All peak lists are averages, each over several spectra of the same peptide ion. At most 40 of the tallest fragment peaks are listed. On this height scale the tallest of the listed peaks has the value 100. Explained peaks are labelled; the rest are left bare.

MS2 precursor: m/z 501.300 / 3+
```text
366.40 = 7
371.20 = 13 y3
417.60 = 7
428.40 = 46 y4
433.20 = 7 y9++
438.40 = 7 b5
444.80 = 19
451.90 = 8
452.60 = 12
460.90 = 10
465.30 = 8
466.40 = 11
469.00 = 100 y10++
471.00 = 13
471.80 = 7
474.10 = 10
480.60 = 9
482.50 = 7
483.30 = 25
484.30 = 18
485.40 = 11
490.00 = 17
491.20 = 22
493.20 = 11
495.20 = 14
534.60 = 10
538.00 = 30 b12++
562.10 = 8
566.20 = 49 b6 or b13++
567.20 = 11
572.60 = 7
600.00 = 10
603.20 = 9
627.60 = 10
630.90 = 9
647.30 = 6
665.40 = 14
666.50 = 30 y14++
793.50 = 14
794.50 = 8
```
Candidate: GIPLGQAPVGLAGPVR [0.90]
Chemical formula: C68H116N20O18
Calculated monoisotopic mass: 1500.8776 Da
Source protein: Small nuclear ribonucleoprotein-associated protein B (smb1, Q10163)
Protein positions: 107-122
Protein's organism: Schizosaccharomyces pombe
Order not fixed by the main ion series: G1-I2, P3-G5, P8-A12, P14-R16

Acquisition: In terms of species, the sample is from Schizosaccharomyces pombe. Tandem mass spectra were obtained by CID. Low-resolution MS/MS; allow 0.5 m/z on fragment masses.